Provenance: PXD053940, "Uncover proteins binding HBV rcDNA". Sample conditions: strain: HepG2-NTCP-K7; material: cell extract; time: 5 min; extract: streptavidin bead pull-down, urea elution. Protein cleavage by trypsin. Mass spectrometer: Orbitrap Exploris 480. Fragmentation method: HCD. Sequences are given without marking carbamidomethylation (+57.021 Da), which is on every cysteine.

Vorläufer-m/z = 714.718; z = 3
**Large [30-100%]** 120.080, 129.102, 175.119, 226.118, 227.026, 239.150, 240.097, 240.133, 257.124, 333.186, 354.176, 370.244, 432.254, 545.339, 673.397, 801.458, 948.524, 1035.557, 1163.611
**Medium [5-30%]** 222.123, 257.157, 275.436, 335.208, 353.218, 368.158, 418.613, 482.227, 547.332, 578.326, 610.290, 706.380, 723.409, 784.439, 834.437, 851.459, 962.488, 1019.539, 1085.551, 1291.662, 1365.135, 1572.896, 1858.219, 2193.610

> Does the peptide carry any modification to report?
No.

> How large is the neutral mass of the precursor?
2141.132 Da, where the mass equals 3 times (m/z − 1.00728).

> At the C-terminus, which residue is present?
R, arginine.

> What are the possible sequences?
QKLPQQQQQSFQQLVSAR
Probability correct: 0.99

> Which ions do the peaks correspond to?
* 120.080 = b2-H2O++
* 175.119 = y1+
* 226.118 = internal PQ
* 239.150 = b2-H2O+
* 240.133 = b2-NH3+
* 257.124 = internal QQ
* 257.157 = b2+
* 333.186 = y3+
* 353.218 = b3-NH3+
* 354.176 = internal PQQ
* 370.244 = b3+
* 432.254 = y4+
* 545.339 = y5+
* 578.326 = b5-NH3+
* 610.290 = internal PQQQQ
* 673.397 = y6+
* 706.380 = b6-NH3+
* 723.409 = b6+
* 784.439 = y7-NH3+
* 801.458 = y7+
* 834.437 = b7-NH3+
* 851.459 = b7+
* 948.524 = y8+
* 962.488 = b8-NH3+
* 1035.557 = y9+
* 1163.611 = y10+
* 1291.662 = y11+

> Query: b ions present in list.
b2, b3, b6 and b7.

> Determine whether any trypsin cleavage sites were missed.
n = 1; after K2.

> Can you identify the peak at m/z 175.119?
Assignment for m/z 175.119: y1+, i.e. the last residue (R), charge 1+.